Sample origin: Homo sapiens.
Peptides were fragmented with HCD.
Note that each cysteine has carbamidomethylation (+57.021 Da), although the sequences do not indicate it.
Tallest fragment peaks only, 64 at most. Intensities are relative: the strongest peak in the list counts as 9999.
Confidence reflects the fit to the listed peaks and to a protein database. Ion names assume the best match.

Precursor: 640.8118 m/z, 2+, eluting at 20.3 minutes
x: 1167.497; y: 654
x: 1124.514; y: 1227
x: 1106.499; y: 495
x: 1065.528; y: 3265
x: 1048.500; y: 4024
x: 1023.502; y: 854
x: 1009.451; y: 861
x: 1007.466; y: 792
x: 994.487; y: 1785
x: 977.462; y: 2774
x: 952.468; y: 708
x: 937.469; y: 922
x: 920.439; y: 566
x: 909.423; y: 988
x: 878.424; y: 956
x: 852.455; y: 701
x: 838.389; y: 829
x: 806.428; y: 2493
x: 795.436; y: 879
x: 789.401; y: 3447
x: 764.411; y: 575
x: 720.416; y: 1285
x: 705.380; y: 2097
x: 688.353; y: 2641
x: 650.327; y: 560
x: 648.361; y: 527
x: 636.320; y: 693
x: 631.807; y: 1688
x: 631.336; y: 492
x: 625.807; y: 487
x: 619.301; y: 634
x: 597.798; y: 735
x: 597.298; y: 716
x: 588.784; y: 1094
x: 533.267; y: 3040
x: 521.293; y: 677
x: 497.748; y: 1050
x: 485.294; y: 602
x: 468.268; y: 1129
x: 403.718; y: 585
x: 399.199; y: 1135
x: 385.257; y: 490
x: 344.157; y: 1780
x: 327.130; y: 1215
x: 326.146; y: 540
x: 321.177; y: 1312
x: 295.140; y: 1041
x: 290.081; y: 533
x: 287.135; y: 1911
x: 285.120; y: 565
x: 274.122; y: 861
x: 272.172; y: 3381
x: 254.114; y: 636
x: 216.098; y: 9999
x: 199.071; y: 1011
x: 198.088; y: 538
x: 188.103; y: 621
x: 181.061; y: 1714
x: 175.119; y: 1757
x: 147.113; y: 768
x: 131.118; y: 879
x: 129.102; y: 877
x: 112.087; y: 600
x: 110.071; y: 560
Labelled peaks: {"112.087": "imm(R-NH3)", "175.119": "y1+", "188.103": "a2+", "198.088": "b2-H2O+", "199.071": "b2-NH3+", "216.098": "b2+", "272.172": "y2+", "287.135": "b3+", "326.146": "b4-H2O+", "327.130": "b4-NH3+", "344.157": "b4+", "403.718": "y7++", "468.268": "y4-NH3+", "485.294": "y4+", "497.748": "y9++", "533.267": "y10++", "588.784": "y11-NH3++", "597.298": "y11++", "597.798": "y11++ M+1", "631.336": "y5-NH3+", "631.807": "prec-H2O++", "648.361": "y5+", "688.353": "y6-NH3+", "705.380": "y6+", "789.401": "y7-NH3+", "806.428": "y7+", "920.439": "y8-NH3+", "937.469": "y8+", "977.462": "y9-NH3+", "994.487": "y9+", "1009.451": "b10+", "1048.500": "y10-NH3+", "1065.528": "y10+", "1106.499": "b11+"}
Best hit: SQAGMTGYGRPR
Confidence in the match: 99%
Alternatives: none found
Mods: none | Formula: C52H85N19O17S | Precursor error: -0.1 ppm | Intensity explained: 71% | Backbone bonds with an ion: 10 of 11 | Taxon: Homo sapiens | Neutral mass: 1279.609 Da | Order taken from the database: G9-R10